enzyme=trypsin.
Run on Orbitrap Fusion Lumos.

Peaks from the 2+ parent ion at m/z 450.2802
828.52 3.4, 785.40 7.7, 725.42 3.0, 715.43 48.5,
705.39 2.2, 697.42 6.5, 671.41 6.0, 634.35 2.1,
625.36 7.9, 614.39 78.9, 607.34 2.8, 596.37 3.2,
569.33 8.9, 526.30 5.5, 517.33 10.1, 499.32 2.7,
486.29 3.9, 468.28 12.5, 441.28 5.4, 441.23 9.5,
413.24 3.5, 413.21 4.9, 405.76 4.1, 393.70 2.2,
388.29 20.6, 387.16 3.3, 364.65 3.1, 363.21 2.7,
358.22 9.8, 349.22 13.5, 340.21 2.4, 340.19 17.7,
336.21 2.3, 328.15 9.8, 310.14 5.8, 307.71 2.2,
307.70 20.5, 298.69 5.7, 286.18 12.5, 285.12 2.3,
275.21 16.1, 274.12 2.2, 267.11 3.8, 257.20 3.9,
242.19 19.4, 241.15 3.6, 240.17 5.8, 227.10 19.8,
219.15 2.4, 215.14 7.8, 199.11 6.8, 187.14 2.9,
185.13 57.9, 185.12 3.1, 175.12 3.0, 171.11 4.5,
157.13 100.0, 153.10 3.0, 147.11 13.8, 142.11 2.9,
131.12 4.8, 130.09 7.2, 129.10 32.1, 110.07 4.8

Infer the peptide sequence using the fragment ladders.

At charge 2+, a precursor m/z of 450.2802 gives a neutral mass of 898.546 Da.

The y series is read from the C-terminus and starts from water plus a proton (19.018):
y1 147.11: +128.09 = K
y2 275.21: +128.10 = K
y3 388.29: +113.08 = L/I
y4 517.33: +129.04 = E
y5 614.39: +97.06 = P
y6 715.43: +101.04 = T
y7 828.52: +113.09 = L/I
Spacing between the final y ion and MH+: 71.03 = A

b series, N-terminal residue first, counted from a proton (1.007):
b2 185.13: +184.12 = a gap, perhaps A + L/I
b3 286.18: +101.05 = T

Calculated mass 898.549 Da; matched peptide ALTPELKK. The masses do not tell L from I, so that choice is not read from the ladders.

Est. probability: 0.99
Peak labels: y1 = 147.11, y2 = 275.21, y3 = 388.29, y4 = 517.33, y5 = 614.39, y5^2 = 307.70, y6 = 715.43, y6^2 = 358.22, y7 = 828.52, b2 = 185.13, b3 = 286.18, y1-H2O = 129.10, y1-NH3 = 130.09, y2-H2O = 257.20, y4-H2O = 499.32, y5-H2O = 596.37, y5-H2O^2 = 298.69, y6-H2O = 697.42, y6-H2O^2 = 349.22, y7-H2O^2 = 405.76, b6-H2O = 607.34, a2 = 157.13, precursor-H2O^2 = 441.28, internal TP-CO = 171.11, internal LT-CO = 187.14, internal TP = 199.11, internal LT = 215.14, internal PE = 227.10, internal LK = 242.19, internal TPE-H2O = 310.14, internal TPE = 328.15, internal PEL = 340.19, internal LTPE = 441.23, internal PELK = 468.28
Probably mixed in: LC(cam)VLHEK/2 at m/z 449.74, with b2 = 274.12, y3 = 413.21, y4 = 526.30, y5 = 625.36, y6 = 785.40